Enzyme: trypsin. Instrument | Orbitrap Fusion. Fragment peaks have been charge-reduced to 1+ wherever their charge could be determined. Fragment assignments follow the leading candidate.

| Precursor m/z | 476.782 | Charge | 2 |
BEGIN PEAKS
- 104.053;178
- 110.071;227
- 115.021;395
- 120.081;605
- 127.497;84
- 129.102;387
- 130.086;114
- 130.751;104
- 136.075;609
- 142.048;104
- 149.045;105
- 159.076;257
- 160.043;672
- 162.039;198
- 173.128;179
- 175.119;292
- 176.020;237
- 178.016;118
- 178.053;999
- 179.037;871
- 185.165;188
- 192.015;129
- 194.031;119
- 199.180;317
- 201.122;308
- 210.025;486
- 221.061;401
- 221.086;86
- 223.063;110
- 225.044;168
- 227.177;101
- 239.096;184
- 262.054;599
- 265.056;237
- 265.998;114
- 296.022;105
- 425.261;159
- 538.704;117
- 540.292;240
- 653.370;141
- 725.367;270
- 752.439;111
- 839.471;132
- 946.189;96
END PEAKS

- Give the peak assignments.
  175.119: y1 +R; 425.261: y3 +LH; 540.292: y4 +D; 653.370: y5 +I; 752.439: y6 +V; 839.471: y7 +S; 201.122: b2 +LS; 173.128: a2; 110.071: immonium H

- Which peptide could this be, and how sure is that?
    LSVIDLHR (prob. 99%)